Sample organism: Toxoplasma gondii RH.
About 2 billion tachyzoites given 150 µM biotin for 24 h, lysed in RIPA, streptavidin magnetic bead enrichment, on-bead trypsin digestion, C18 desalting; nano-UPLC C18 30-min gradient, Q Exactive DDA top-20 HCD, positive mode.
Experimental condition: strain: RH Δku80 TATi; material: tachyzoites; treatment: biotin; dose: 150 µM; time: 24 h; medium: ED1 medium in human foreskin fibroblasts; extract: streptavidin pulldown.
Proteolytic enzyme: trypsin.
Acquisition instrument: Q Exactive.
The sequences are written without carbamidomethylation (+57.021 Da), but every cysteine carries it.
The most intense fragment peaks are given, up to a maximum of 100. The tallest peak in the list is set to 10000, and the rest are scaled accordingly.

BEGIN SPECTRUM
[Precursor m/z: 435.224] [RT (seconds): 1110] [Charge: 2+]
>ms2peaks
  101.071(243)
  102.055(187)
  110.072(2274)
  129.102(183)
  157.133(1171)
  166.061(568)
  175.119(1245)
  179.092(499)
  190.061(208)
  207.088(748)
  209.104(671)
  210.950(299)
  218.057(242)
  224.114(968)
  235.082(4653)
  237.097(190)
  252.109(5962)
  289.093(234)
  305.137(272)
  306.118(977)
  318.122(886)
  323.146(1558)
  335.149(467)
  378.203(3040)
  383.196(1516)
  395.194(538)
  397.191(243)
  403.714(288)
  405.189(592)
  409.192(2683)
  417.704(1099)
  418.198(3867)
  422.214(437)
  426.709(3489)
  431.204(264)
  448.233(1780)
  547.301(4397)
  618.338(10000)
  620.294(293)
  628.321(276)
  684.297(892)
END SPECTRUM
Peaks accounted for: 175.119 is y1 +R, 335.149 is y2 +C, 448.233 is y3 +L, 547.301 is y4 +V, 618.338 is y5 +A, 378.203 is y6²⁺ +H, 252.109 is b2 +NH, 323.146 is b3 +A, 422.214 is b4 +V, 318.122 is y2-NH3, 431.204 is y3-NH3, 235.082 is b2-NH3, 305.137 is b3-H2O, 306.118 is b3-NH3, 405.189 is b4-NH3, 224.114 is a2, 426.709 is prec-NH3²⁺, 209.104 is HA internal, 110.072 is Imm-H
Likeliest peptide: NHAVLCR
Estimated confidence: secure
PTMs: only the fixed ones
Calculated mass: 868.4338 Da
Share of listed intensity explained: 73%
Backbone bonds with an ion: 6 of 6
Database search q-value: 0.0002